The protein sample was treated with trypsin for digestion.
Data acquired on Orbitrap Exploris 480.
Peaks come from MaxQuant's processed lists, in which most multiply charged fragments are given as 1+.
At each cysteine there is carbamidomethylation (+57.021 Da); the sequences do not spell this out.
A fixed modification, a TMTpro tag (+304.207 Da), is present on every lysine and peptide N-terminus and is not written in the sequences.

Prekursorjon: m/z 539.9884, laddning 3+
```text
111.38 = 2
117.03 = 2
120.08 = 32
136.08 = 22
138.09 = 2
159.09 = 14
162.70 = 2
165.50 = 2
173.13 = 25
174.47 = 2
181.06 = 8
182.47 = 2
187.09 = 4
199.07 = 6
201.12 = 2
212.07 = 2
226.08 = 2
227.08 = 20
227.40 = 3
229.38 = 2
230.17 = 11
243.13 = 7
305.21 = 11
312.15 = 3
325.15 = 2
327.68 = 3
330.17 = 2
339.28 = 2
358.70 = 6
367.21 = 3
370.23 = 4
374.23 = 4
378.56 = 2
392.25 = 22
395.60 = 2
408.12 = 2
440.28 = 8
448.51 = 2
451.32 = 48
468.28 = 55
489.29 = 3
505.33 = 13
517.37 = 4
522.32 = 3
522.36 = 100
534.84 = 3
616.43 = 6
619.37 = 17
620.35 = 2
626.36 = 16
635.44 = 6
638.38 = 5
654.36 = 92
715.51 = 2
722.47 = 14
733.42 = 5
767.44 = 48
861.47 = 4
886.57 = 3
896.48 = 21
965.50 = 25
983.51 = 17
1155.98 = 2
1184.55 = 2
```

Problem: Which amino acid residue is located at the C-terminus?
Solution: Lysine (K).

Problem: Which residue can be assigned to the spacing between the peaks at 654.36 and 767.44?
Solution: They sit 113.08 apart, and that matches leucine or isoleucine (L/I) (residue mass 113.08).

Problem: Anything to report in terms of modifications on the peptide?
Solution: Modifications to report: none.

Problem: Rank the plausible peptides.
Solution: YWLESIAK - 99%

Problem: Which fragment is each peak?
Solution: y1 (451.32) | y2 (522.36) | y3 (635.44) | y4 (722.47) | b1 (468.28) | b2 (654.36) | b3 (767.44) | b4 (896.48) | b5 (983.51) | y2-NH3 (505.33) | b5-H2O (965.50) | a1 (440.28) | a2 (626.36) | int. SI-CO (173.13) | int. SI (201.12) | int. LE (243.13) | int. LES-H2O (312.15) | int. LES (330.17) | Imm-Y (136.08) | Imm-W (159.09) | tag ion (305.21)

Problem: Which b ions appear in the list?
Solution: b1, b2, b3, b4 and b5.

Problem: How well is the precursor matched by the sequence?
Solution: Calc. m/z 539.9881, error +0.6 ppm.

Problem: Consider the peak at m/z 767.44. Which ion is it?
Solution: For m/z 767.44, the assignment is b3: the first 3 residues (YWL), charge 1+.

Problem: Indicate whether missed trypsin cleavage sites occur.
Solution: None were missed.